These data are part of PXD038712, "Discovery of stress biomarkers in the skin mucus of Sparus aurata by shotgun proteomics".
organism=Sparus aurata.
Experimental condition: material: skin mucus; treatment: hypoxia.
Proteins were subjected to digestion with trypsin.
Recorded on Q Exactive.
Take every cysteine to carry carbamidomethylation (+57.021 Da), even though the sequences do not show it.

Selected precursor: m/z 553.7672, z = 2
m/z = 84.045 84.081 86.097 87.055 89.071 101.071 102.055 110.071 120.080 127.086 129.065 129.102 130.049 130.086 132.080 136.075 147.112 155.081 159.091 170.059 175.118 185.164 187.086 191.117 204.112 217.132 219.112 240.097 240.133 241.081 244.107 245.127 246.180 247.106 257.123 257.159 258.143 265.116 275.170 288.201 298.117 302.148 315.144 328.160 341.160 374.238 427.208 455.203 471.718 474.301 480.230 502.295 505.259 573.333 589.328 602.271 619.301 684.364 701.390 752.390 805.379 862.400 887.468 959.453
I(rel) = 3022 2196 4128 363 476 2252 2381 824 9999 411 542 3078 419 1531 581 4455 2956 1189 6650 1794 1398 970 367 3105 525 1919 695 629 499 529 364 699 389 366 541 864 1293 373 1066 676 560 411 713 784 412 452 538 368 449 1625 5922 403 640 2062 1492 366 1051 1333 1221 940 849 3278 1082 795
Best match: FPGWNTEQK
Estimated confidence: very high
Modifications: none; Monoisotopic mass: 1105.5193 Da; Precursor error: +0.5 ppm; Share of listed intensity explained: 60%; Bond coverage: 7 of 8; Measured neutral mass: 1105.520 Da
Peak annotations: 120.080 -> imm. F, 159.091 -> imm. W, 480.230 -> y8^2, 862.400 -> y7, 129.102 -> y1-H2O, 84.045 -> imm. E-H2O, 147.112 -> y1, 102.055 -> imm. E, 101.071 -> imm. Q, 84.081 -> imm. K-NH3, 217.132 -> a2, 130.086 -> y1-NH3, 258.143 -> y2-NH3, 155.081 -> int PG, 275.170 -> y2, 619.301 -> y5, 257.159 -> y2-H2O, 805.379 -> y6, 959.453 -> y8, 245.127 -> b2, 505.259 -> y4, 471.718 -> y8-NH3^2, 341.160 -> int PGW, 302.148 -> b3, 127.086 -> int PG-CO, 455.203 -> int PGWN, 602.271 -> b5, 244.107 -> int GW, 87.055 -> imm. N